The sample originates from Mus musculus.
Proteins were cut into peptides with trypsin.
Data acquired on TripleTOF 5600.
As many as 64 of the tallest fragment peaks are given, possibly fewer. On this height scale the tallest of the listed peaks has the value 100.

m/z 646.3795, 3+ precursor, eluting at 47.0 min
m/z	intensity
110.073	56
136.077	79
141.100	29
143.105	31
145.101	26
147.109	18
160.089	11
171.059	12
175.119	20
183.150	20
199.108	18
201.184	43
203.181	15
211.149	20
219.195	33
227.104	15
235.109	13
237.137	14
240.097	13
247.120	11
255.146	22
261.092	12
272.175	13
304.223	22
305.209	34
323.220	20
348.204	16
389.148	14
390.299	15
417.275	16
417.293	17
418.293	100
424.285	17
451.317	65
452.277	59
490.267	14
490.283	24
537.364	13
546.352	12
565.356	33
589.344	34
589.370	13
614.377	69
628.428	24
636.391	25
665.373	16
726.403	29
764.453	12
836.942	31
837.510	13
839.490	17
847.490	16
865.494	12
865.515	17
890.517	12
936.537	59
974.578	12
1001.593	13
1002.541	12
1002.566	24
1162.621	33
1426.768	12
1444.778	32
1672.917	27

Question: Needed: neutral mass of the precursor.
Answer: It comes to 1936.117 Da, via (m/z − 1.00728) × 3.

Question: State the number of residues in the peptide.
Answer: The peptide has 14 residues.

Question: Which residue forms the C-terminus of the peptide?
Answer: R (arginine).

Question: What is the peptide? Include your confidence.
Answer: [iTRAQ8plex]-LPLFPEPLHVFAPR (99%)

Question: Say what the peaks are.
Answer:
- b1, 418.29
- y8, 936.54
- immonium H, 110.07
- y5, 589.34
- whole tag, 305.21
- y10, 1162.62
- y6, 726.40
- y4, 490.28
- b3, 628.43
- y2-NH3, 255.15
- y1, 175.12
- y7, 839.49
- internal-PLH, 348.20
- internal-PLHVFA, 665.37
- a1, 390.30
- b6, 1001.59
- y2, 272.18

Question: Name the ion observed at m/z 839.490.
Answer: The signal at m/z 839.490 corresponds to y7, namely the last 7 residues (LHVFAPR), charge 1+.

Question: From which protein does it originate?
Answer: DNA (cytosine-5)-methyltransferase 1 (Dnmt1, P13864), residues 1327 to 1340.